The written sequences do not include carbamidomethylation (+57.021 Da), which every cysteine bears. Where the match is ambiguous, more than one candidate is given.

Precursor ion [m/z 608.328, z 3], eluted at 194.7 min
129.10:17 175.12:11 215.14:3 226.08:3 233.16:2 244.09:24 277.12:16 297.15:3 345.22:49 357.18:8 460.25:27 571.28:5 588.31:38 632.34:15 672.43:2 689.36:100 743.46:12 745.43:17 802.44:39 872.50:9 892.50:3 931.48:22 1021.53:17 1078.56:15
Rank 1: FKDQILFEITQDGLR
ID confidence: firm
Other possibilities: none
Mods: none | Chemical formula: C83H131N21O25 | Calculated mass: 1821.9625 Da | Protein: Flagellar motor rotation protein (motB, Q88DC3) | Residues: 142-156 | Measured neutral mass: 1821.962 Da | Order taken from the database: F1-I5, G13-L14
Fragment annotation: y1 +R 175.12 | y3 +GL 345.22 | y4 +D 460.25 | y5 +Q 588.31 | y6 +T 689.36 | y7 +I 802.44 | y8 +E 931.48 | y9 +F 1078.56 | b5 632.34 | b6 +L 745.43 | b7 +F 892.50 | b8 +E 1021.53 | y5-NH3 571.28 | IT internal 215.14 | DQ internal 244.09 | FE internal 277.12 | DQI internal 357.18

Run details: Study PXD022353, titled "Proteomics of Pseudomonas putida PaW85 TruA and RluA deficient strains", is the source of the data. Sample species: Pseudomonas putida KT2440. Cells grown in M9 glucose + casamino acids to mid-log (OD580 ~1.0); whole-cell proteome trypsin digested; label-free LC-MS/MS on Agilent 1200 nanoLC with LTQ Orbitrap XL; MaxQuant/Perseus quantification. Recorded for this sample: strain: PaW85 (KT2440 isogenic); material: whole cells; genotype: wild type; medium: M9 glucose + casamino acids; time: mid-log phase. The protease used was trypsin. Spectra were acquired on LTQ Orbitrap XL.